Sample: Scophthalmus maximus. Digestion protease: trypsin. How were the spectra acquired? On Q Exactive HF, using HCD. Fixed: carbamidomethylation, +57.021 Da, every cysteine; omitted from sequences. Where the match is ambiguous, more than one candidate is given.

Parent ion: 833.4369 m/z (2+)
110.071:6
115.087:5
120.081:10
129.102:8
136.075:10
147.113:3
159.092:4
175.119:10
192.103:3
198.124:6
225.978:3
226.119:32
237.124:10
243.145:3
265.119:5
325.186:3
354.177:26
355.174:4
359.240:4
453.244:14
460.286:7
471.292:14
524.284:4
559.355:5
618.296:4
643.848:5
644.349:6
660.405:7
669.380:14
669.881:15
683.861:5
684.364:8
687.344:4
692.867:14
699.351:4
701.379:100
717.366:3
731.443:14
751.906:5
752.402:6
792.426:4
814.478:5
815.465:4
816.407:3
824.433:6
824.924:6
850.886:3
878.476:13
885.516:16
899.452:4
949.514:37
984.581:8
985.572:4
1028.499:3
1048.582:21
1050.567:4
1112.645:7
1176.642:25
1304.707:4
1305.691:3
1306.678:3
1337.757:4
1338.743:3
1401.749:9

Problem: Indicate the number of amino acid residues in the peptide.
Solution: 15 residues in total.

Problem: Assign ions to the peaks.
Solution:
  175.119 y1
  359.240 y3
  460.286 y4
  559.355 y5
  660.405 y6
  731.443 y7
  878.476 y8
  949.514 y9
  1048.582 y10
  1176.642 y11
  1304.707 y12
  1401.749 y13
  701.379 y13++
  751.906 y14++
  265.119 b2
  814.478 y8-CH4SO
  885.516 y9-CH4SO
  984.581 y10-CH4SO
  1112.645 y11-CH4SO
  643.848 y12-H2O++
  1337.757 y13-CH4SO
  669.380 y13-CH4SO++
  692.867 y13-NH3++
  699.351 b6-H2O
  237.124 a2
  824.433 p-H2O++
  824.924 p-NH3++
  198.124 int PQ-CO
  226.119 int PQ
  354.177 int PQQ
  453.244 int PQQV
  524.284 int PQQVA
  136.075 imm(Y)
  644.349 y12-H2O++ isotope
  669.881 y13-CH4SO++ isotope
  752.402 y14++ isotope

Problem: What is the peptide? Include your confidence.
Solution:
1) YTPQQVAM[Oxidation]ATVTALR (0.99)

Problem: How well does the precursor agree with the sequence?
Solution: The expected m/z is 833.4351, making the error +2.2 ppm.

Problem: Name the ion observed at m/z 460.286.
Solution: That peak, m/z 460.286, is y4: the last 4 residues (TALR), charge 1+.